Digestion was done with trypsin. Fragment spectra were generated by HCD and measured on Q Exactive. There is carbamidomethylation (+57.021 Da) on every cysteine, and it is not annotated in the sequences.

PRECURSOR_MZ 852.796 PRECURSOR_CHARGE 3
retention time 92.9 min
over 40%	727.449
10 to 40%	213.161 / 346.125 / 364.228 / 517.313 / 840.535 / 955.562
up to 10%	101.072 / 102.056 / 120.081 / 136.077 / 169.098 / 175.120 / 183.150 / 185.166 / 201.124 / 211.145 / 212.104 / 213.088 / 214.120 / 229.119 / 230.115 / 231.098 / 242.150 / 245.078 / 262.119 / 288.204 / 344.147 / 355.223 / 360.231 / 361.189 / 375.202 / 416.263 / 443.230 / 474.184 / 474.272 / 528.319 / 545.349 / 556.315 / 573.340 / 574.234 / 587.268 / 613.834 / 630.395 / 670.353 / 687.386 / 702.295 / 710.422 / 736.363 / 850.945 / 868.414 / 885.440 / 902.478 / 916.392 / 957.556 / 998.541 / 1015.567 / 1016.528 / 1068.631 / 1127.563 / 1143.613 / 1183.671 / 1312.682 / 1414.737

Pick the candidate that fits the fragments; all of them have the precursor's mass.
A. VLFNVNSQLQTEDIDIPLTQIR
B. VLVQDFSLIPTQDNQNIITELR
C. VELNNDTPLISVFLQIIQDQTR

Option A: VLFNVNSQLQTEDIDIPLTQIR.

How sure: very high, 99%
Ions assigned:
- 101.072: immonium Q
- 102.056: immonium E
- 120.081: immonium F
- 175.120: y1
- 183.150: int. IP-CO
- 185.166: a2
- 201.124: int. DI-CO
- 211.145: int. IP
- 212.104: int. QT-H2O
- 213.088: int. TE-H2O
- 213.161: b2
- 214.120: int. NV
- 229.119: int. DI
- 230.115: int. QT
- 231.098: int. TE
- 242.150: int. QL
- 245.078: int. ED
- 262.119: int. FN
- 288.204: y2
- 344.147: int. DID
- 346.125: int. TED
- 355.223: y6-H2O^2
- 360.231: b3
- 361.189: int. FNV
- 364.228: y6^2
- 375.202: int. LFN
- 416.263: y3
- 443.230: int. NSQL
- 474.184: int. QTED
- 474.272: b4
- 517.313: y4
- 545.349: a5
- 556.315: b5-NH3
- 573.340: b5
- 630.395: y5
- 670.353: b6-NH3
- 687.386: b6
- 710.422: y6-NH3
- 727.449: y6
- 840.535: y7
- 885.440: b8-NH3
- 902.478: b8
- 955.562: y8
- 998.541: b9-NH3
- 1015.567: b9
- 1143.613: b10
- 1183.671: y10